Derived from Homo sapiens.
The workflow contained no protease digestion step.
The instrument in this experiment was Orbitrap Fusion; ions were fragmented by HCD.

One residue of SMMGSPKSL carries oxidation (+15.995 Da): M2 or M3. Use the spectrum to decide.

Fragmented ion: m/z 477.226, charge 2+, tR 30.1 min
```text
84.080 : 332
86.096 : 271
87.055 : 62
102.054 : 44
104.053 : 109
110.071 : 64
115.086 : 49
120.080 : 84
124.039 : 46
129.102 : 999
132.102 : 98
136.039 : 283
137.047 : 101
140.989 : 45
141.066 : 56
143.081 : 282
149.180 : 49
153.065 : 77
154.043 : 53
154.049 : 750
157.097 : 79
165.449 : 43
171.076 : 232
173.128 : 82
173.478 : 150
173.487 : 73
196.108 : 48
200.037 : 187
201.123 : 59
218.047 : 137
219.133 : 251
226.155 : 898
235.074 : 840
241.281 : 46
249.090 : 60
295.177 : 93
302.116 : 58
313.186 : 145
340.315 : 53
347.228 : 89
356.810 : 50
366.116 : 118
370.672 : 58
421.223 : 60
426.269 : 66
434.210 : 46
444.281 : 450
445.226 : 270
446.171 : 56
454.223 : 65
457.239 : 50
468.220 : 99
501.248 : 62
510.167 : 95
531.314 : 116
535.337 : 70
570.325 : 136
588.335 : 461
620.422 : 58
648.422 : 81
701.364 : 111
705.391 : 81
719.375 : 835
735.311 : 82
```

Assigned site M2: SM(+15.99)MGSPKSL. A modification at M2 accounts for b(2) at 235.074 and y(7) at 719.375, whereas one at M3 does not.

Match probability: 0.99
Fragment matches:
84.080  immonium K-17
86.096  immonium L/I
104.053  immonium M
132.102  y(1)
171.076  b(2)-64
201.123  y(2)-18
219.133  y(2)
235.074  b(2)
295.177  internal-SPK-18
302.116  b(3)-64
313.186  internal-SPK
347.228  y(3)
366.116  b(3)
426.269  y(4)-18
444.281  y(4)
445.226  p-64^2+
446.171  b(5)-64
468.220  p-18^2+
510.167  b(5)
531.314  y(5)
570.325  y(6)-18
588.335  y(6)
701.364  y(7)-18
719.375  y(7)
735.311  b(7)